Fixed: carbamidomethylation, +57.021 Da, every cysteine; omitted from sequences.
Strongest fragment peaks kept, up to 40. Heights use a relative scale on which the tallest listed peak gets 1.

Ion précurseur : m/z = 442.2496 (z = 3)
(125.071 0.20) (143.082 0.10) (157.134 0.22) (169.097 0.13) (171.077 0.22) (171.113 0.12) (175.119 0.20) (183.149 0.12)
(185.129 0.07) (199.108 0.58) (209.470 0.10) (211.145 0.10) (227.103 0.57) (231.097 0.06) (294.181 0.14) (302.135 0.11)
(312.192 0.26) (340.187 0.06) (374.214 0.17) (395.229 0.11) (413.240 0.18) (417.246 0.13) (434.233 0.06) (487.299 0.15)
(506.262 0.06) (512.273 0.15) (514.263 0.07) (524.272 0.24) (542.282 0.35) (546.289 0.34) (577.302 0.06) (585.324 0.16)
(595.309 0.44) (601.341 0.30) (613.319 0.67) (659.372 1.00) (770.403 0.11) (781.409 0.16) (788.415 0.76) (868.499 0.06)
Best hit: ALNSAGPINIQAR, highly likely
Monoisotopic mass: 1323.7259 Da
Mass error: +0.8 ppm
Matched intensity: 14%
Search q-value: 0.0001
Protein: Slr1616 protein (slr1616, P72894)
Residues: 261-273
Measured neutral mass: 1323.727 Da
Identified fragments: a2 157.13, y1 175.12, b2 185.13, y3 374.21, y4 487.30, b6 514.26, y5 601.34, y8 868.50

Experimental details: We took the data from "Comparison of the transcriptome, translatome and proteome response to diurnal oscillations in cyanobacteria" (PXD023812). Organism(s): Synechocystis sp. PCC 6803 substr. GT-I. Sample conditions: strain: PCC 6803 substrain GT-I; material: cells; medium: BG-11; setting: turbidostat photobioreactor, artificial day-night light regime, 7% CO2. The sample was digested using trypsin. Peptides were fragmented with HCD and the spectra were recorded on Q Exactive HF.